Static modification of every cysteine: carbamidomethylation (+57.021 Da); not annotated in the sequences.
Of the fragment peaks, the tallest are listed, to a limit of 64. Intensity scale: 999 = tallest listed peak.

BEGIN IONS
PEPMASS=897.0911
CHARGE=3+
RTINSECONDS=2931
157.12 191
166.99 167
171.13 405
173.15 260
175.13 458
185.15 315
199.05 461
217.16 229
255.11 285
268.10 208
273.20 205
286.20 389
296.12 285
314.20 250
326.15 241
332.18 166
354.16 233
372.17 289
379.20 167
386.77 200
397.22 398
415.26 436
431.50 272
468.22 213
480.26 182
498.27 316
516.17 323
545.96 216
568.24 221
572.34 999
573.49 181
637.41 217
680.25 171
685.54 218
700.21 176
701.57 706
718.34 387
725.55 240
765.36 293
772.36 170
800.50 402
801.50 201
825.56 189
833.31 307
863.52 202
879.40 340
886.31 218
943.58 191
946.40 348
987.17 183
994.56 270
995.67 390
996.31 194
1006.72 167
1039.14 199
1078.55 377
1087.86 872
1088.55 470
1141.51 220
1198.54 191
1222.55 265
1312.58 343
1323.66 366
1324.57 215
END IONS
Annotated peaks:
175.13 → y(1)
572.34 → y(6)
701.57 → y(7)
800.50 → y(8)
994.56 → y(10)
680.25 → y(13)++
995.67 → y(19)++
1039.14 → y(20)++
1087.86 → y(21)++
725.55 → y(21)+++
863.52 → y(25)+++
199.05 → b(2)
286.20 → b(3)
415.26 → b(4)
516.17 → b(5)
700.21 → b(7)
1222.55 → b(24)++
157.12 → y(1)-H2O
268.10 → b(3)-H2O
397.22 → b(4)-H2O
171.13 → a(2)
1078.55 → y(11)-NH3 or y(21)-H2O++
573.49 → y(6) 13C
801.50 → y(8) 13C
Likeliest peptide: TPSETPSSITVDDTYTGHVEPGTAAR - 0.99
Error: -0.0 ppm
Cleavages seen: 14 of 25
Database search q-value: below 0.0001
Observed mass: 2688.251 Da
Residues whose order the peaks leave open: S8-D13, T14-T16, G17-H18, P21-A24

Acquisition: The sample was prepared from Mycolicibacterium smegmatis. Digestion was done with trypsin. What were the spectra measured on? Orbitrap Fusion. Expect fragment mass errors of up to 0.5 m/z.